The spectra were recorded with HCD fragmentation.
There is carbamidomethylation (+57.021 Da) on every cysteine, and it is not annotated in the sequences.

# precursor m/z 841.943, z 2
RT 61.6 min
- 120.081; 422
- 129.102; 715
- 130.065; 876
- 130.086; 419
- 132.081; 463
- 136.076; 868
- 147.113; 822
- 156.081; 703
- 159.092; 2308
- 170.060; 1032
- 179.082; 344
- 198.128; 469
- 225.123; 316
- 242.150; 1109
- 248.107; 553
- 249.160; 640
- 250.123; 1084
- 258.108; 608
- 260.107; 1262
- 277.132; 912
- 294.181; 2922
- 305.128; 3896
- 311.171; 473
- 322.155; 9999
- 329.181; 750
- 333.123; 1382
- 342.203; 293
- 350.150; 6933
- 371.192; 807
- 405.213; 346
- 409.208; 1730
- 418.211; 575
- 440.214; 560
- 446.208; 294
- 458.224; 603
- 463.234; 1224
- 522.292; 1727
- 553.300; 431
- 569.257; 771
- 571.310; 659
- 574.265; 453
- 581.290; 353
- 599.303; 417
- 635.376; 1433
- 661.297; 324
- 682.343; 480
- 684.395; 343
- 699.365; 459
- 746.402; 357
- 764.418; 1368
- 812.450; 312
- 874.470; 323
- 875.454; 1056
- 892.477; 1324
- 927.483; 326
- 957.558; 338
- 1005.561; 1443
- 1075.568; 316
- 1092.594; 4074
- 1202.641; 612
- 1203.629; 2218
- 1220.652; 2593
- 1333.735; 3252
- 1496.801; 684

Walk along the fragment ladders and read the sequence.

Precursor m/z 841.943 at 2+ works out to 1681.871 Da neutral mass.

y ladder, starting at 19.018 for water plus a proton, read from the C-terminus:
y1 147.113: +128.095 = K
y2 294.181: +147.068 = F
y3 409.208: +115.027 = D
y4 522.292: +113.084 = L/I
y5 635.376: +113.084 = L/I
y6 764.418: +129.042 = E
y7 892.477: +128.059 = Q
y8 1005.561: +113.084 = L/I
y9 1092.594: +87.033 = S
y10 1220.652: +128.058 = Q
y11 1333.735: +113.083 = L/I
y12 1496.801: +163.066 = Y
Final y -> MH+: 186.08 = W

From the N-terminus, the b series, with one proton (1.007) as its origin:
b2 350.150: +349.143 = possibly W + Y
b3 463.234: +113.084 = L/I

Spectrum assigned to WYIQSLQELLDFK (calc. 1681.872 Da). Note that the steps do not separate L from I.

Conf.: very high
Matched peaks:
y1 147.113
y2 294.181
y3 409.208
y4 522.292
y5 635.376
y6 764.418
y7 892.477
y8 1005.561
y9 1092.594
y10 1220.652
y11 1333.735
y12 1496.801
b2 350.150
b3 463.234
y1-H2O 129.102
y1-NH3 130.086
y6-H2O 746.402
y7-H2O 874.470
y7-NH3 875.454
y9-NH3 1075.568
y10-H2O 1202.641
y10-NH3 1203.629
b4-NH3 574.265
b5-NH3 661.297
a2 322.155
internal-IQ 242.150
internal-QE 258.108
internal-IQS-H2O 311.171
internal-IQS 329.181
internal-LLD 342.203
internal-LQE 371.192
internal-YIQ 405.213
internal-SLQE 458.224
Imm-F 120.081
Imm-Y 136.076
Imm-W 159.092